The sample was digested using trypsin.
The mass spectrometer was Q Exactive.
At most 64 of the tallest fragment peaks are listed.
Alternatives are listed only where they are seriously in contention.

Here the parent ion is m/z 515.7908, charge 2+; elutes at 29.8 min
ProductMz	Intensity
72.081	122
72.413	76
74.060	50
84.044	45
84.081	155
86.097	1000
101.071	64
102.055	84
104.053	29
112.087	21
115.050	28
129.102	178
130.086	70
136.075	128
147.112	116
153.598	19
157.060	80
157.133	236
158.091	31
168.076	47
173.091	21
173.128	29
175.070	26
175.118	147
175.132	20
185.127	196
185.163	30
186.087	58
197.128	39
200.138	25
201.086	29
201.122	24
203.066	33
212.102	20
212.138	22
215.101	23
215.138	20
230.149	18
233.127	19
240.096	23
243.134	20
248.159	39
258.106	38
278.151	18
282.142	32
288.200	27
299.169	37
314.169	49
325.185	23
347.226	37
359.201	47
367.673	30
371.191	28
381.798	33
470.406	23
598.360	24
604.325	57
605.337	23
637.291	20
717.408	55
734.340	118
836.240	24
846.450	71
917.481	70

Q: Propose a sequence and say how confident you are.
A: IAEIEQVTK, 99%

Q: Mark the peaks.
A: [(72.081, "imm. V"), (74.060, "imm. T"), (84.044, "imm. E-H2O"), (84.081, "imm. K-NH3"), (86.097, "imm. L/I"), (101.071, "imm. Q"), (102.055, "imm. E"), (129.102, "y1-H2O"), (130.086, "y1-NH3"), (147.112, "y1"), (157.133, "a2"), (173.091, "AE-CO internal"), (173.128, "VT-CO internal"), (185.127, "b2"), (201.086, "AE internal"), (201.122, "VT internal"), (215.138, "EI-CO internal"), (230.149, "y2-H2O"), (240.096, "EQ-H2O internal"), (243.134, "EI internal"), (248.159, "y2"), (258.106, "EQ internal"), (314.169, "b3"), (347.226, "y3"), (371.191, "IEQ internal"), (604.325, "y5"), (717.408, "y6"), (846.450, "y7"), (917.481, "y8")]
Probable second peptide in the scan: QGIPYDSPR, charge 2, m/z 516.76; its peaks: y1 175.118, b2 186.087, b3 299.169, y3 359.201, y5 637.291, y6 734.340